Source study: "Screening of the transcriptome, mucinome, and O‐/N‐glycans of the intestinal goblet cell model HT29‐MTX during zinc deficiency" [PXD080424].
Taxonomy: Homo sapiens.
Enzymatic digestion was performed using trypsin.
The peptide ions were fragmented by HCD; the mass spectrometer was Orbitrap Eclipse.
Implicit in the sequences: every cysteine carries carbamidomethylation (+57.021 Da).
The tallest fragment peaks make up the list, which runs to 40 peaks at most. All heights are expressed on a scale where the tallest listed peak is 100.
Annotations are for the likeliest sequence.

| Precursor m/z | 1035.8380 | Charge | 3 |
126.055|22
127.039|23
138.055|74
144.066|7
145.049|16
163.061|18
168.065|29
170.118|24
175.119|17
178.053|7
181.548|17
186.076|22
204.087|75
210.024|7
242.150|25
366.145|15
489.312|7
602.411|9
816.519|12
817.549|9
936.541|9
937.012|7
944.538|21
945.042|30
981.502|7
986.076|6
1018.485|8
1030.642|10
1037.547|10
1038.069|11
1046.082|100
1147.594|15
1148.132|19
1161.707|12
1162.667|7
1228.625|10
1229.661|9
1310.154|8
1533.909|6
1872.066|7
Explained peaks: {"y1 +R": 175.119, "y4 +SVK": 489.312, "y7 +TLL": 816.519, "y9 +TL": 1030.642, "y10 +M": 1161.707, "b2 +LQ": 242.150, "oxonium HexNAc fragment": 138.055, "oxonium HexNAc fragment": 144.066, "oxonium HexNAc-2H2O": 168.065, "oxonium HexNAc-H2O": 186.076, "oxonium HexNAc": 204.087, "oxonium HexHexNAc": 366.145, "Y0(2+)": 944.538, "Y1(2+)": 1046.082, "Y3(2+)": 1228.625, "Y0(2+) iso1": 945.042}
Rank 1: LQLSNGN[+1216.4229]MTLTLLSVKR picked at isotope +1 (confidence 0.90)
PTMs: an N-glycan of composition HexNAc2Hex5 on N7; Molecular formula: C127H222N26O60S; Monoisotopic mass: 3103.4840 Da; Intensity explained: 62%; Cleavages seen: 6 of 16; Protein match: Cell adhesion molecule CEACAM6 (CEACAM6, P40199); Organism: Homo sapiens; Observed mass: 3104.492 Da (M+1 peak); Order taken from the database: L1-Q2, L3-N7, T9-L10, T11-L13, S14-K16